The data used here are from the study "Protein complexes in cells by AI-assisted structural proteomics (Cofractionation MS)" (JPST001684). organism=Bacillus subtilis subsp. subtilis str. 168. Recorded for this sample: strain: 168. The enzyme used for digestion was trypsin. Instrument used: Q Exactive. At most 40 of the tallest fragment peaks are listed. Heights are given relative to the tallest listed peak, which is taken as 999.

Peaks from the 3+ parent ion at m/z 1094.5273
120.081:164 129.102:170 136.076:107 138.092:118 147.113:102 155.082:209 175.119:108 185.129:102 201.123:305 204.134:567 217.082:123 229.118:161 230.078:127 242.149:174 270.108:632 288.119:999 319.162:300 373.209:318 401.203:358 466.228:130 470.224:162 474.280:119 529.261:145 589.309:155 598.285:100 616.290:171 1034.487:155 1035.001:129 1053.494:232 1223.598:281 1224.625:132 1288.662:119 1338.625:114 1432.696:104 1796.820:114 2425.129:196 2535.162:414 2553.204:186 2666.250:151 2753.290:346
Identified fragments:
  120.081 immonium F
  129.102 y1-H2O
  147.113 y1
  155.082 b2-H2O
  185.129 internal AL
  201.123 internal SI
  204.134 y2
  217.082 internal TD
  229.118 internal DL
  242.149 internal LQ
  270.108 b3-H2O
  288.119 b3
  319.162 y3
  373.209 a4
  401.203 b4
  466.228 y4
  529.261 b5
  598.285 b6-H2O
  616.290 b6
  1034.487 y19++
  1053.494 y9
  1223.598 y11
  1338.625 y12
  1796.820 y16
  2425.129 y22
  2535.162 y23-H2O
  2553.204 y23
  2666.250 y24
  2753.290 y25
Peptide candidates: {"ATDLQSIQDEISALTDEIDGISNRTEFN(+0.98)GK": 0.99}
Molecular formula: C137H221N37O56 | Backbone bonds with an ion: 15 of 29 | From protein: Flagellin (hag, P02968) | Residues: 106-135 | Taxon: Bacillus subtilis | Observed mass: 3280.560 Da | Order not shown by the fragments: A1-D3, D9-I11, S12-L14, T15-I18, G20-I21, S22-E26